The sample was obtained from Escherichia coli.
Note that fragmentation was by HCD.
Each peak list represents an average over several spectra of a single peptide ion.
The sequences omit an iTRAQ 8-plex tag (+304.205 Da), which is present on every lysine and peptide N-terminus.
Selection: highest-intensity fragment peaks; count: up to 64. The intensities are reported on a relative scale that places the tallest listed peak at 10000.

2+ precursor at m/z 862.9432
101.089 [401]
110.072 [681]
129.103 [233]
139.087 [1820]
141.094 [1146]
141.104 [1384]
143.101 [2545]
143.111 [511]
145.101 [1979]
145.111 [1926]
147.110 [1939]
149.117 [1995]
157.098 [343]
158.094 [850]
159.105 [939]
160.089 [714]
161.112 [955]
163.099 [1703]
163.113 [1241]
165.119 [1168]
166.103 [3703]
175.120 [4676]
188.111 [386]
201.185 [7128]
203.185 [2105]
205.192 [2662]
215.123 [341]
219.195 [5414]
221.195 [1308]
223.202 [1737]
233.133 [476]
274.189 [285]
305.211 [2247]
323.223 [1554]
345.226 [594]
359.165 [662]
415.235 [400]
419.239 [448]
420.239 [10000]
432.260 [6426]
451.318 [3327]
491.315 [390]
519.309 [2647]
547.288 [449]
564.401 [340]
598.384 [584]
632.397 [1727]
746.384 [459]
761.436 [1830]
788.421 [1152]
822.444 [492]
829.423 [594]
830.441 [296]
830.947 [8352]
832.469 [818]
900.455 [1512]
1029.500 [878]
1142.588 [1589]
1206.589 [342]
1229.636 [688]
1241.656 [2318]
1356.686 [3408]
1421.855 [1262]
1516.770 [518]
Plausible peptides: {"DVLEAM(+15.99)QADSGIR": 0.99}
PTMs: oxidation on M6
Molecular formula: C64[13C]7H121N20[15N]O26S
Monoisotopic mass: 1723.8718 Da
Share of listed intensity explained: 44%
Backbone bonds with an ion: 10 of 12
Protein match: Glycerol kinase (glpK, P0A6F3)
Residues: 391-403
Species: Escherichia coli
Order taken from the database: Q7-A8, G11-I12
Interpreted peaks: {"158.094": "y1-NH3", "175.120": "y1", "305.211": "whole tag", "345.226": "y3", "415.235": "y4-NH3", "420.239": "b1", "432.260": "y4", "491.315": "a2", "519.309": "b2", "547.288": "y5", "632.397": "b3", "746.384": "y7", "761.436": "b4", "829.423": "y8-CH4SO", "830.441": "y8-CH4SO M+1", "830.947": "precursor-CH4SO++", "832.469": "b5", "900.455": "y9-CH4SO", "1029.500": "y10-CH4SO", "1142.588": "y11-CH4SO", "1206.589": "y11", "1229.636": "b9-CH4SO", "1241.656": "y12-CH4SO"}